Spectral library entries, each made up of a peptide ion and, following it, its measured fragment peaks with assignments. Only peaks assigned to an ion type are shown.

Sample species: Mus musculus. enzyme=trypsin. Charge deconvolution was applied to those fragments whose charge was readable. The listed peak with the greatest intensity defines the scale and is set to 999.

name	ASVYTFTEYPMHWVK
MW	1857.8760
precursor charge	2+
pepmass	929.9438
Ion m/z  rel. int.  label
110.072  181  imm(H)
120.081  170  imm(F)
129.102  220  y1-H2O
130.086  166  y1-NH3
136.076  648  imm(Y)
147.113  296  y1
159.076  128  b2
159.092  177  imm(W)
159.113  84  internal SV-CO
187.108  83  internal SV
221.129  102  internal TF-CO
235.145  121  internal VY-CO
237.124  86  internal YT-CO
240.134  790  b3-H2O
246.181  95  y2
247.107  101  internal YT-H2O
249.123  83  internal TF
258.143  294  b3
263.138  89  internal VY
265.118  203  internal YT
324.145  125  internal HW
350.172  80  internal SVY
366.160  135  internal PMH
432.261  267  y3
504.247  82  b5-H2O
522.256  101  b5
552.240  198  internal PMHW
569.322  303  y4
651.308  275  b6-H2O
797.413  999  y6
960.479  585  y7
1044.464  99  b9-H2O
1089.516  324  y8
1190.563  872  y9
1337.635  692  y10
1438.682  599  y11
1601.743  225  y12
How sure: very strong

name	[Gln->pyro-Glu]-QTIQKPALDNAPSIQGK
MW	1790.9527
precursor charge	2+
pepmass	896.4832
Ion m/z  rel. int.  label
101.071  119  imm(Q)
129.102  270  y1-H2O
130.086  38  y1-NH3
147.113  47  y1
185.092  33  a2
204.134  103  y2
242.150  141  internal IQ
257.161  83  internal QK
298.174  116  a3
308.160  160  b3-H2O
314.181  64  y3-H2O
315.165  95  y3-NH3
326.171  177  b3
332.192  120  y3
343.197  140  internal TIQ
397.207  51  internal PALD
426.235  67  a4
454.229  83  b4
582.292  85  internal PALDNA
612.329  32  y6-NH3
629.363  375  y6
700.400  67  y7
814.443  80  y8
929.470  92  y9
1042.553  40  y10
1163.605  84  b11
1193.621  95  y12-NH3
1210.644  999  y12
1338.734  196  y13
1449.759  38  y14-NH3
1791.963  724  precursor
How sure: very strong

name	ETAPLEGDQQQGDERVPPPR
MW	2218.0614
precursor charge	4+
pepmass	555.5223
Ion m/z  rel. int.  label
101.071  224  imm(Q)
102.055  147  a1
175.119  228  y1
282.181  649  internal APL
340.187  202  internal PLE
466.276  404  y4
703.865  220  y12²⁺
789.884  154  y14²⁺
850.487  999  y7
1022.547  672  y9
1133.573  465  y10-NH3
1150.595  966  y10
1261.631  426  y11-NH3
1278.655  542  y11
1389.688  646  y12-NH3
1690.776  168  y15-NH3
1707.794  334  y15
How sure: very strong

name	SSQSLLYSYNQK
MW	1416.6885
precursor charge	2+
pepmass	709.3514
Ion m/z  rel. int.  label
101.071  555  imm(Q)
129.102  154  y1-H2O
130.087  46  y1-NH3
136.076  106  imm(Y)
147.076  91  a2
147.112  87  y1
157.061  89  b2-H2O
175.071  108  b2
198.087  134  internal SQ-H2O
201.123  101  internal SL
216.098  179  internal SQ
243.109  99  internal NQ
257.159  65  y2-H2O
258.147  114  y2-NH3
275.171  110  y2
285.119  168  b3-H2O
303.130  141  b3
311.172  75  internal QSL-H2O
314.207  52  internal SLL
329.182  52  internal QSL
372.190  68  y3-NH3
389.215  297  y3
390.163  172  b4
475.253  85  a5
485.234  131  b5-H2O
503.248  66  b5
552.279  235  y4
598.314  56  b6-H2O
622.283  101  y5-NH3
639.312  634  y5
785.345  95  y6-NH3
802.373  999  y6
898.437  67  y7-NH3
915.457  843  y7
1028.544  260  y8
1115.574  385  y9
1226.595  53  y10-NH3
How sure: very strong

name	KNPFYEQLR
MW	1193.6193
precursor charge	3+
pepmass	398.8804
Ion m/z  rel. int.  label
102.055  102  imm(E)
120.081  543  imm(F)
136.075  999  imm(Y)
158.093  75  y1-NH3
175.118  293  y1
288.205  271  y2
322.186  112  b3-H2O
416.260  114  y3
487.264  78  b4
527.293  75  y4-H2O
545.306  196  y4
How sure: very strong